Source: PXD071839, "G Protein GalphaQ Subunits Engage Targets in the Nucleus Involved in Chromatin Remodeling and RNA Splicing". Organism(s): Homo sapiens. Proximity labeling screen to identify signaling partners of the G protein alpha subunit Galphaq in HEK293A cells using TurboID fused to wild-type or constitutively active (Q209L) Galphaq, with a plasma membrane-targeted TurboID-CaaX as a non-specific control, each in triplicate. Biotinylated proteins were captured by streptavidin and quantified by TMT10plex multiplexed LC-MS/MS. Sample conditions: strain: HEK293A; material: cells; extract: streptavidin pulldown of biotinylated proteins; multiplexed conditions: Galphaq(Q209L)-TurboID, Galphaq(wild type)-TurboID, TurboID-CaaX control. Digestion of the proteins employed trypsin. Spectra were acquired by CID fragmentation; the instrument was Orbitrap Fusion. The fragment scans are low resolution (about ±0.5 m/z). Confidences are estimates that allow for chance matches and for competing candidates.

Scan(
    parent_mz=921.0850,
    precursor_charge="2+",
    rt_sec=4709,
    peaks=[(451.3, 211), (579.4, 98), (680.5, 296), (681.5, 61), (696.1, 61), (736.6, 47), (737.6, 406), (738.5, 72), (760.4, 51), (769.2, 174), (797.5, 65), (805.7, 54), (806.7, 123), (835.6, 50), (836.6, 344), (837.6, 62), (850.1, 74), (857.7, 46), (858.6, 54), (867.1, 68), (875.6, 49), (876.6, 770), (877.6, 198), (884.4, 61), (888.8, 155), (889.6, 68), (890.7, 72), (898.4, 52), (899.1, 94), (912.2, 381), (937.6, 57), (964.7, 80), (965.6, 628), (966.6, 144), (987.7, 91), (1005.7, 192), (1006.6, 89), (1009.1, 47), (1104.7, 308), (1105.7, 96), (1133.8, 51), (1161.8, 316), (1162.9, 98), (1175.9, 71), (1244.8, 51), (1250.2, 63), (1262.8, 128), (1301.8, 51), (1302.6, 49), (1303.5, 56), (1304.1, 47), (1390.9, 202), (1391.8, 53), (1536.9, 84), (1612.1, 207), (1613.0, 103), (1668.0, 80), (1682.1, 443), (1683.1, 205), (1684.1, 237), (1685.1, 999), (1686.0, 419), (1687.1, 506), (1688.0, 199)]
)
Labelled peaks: y1 +K(tmtpro) (451.3), y2 +Q (579.4), y3 +T (680.5), y5 +PV (876.6), y6 +E (1005.7), y7 +V (1104.7), b1 +(tmtpro)-K(tmtpro) (737.6), b2 +V (836.6), b3 +E (965.6), b5 +PV (1161.8), b6 +T (1262.8), b7 +Q (1390.9), b7^2 (696.1), y5-H2O (858.6), y6-H2O (987.7), b6-H2O (1244.8), a3 (937.6), a5 (1133.8), prec-H2O^2 (912.2), y3 isotope (681.5), b1 isotope (738.5), b2 isotope (837.6), y5 isotope (877.6), b3 isotope (966.6), y6 isotope (1006.6), y7 isotope (1105.7), b5 isotope (1162.9), b7 isotope (1391.8)
Candidate: (tmtpro)-K(tmtpro)VEPVTQK(tmtpro), 0.99
Monoisotopic mass: 1840.1604 Da; Mass error: -2.7 ppm; Backbone bonds with an ion: 6 of 7; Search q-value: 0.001; From protein: Band 4.1-like protein 2 (EPB41L2, O43491); Observed mass: 1840.155 Da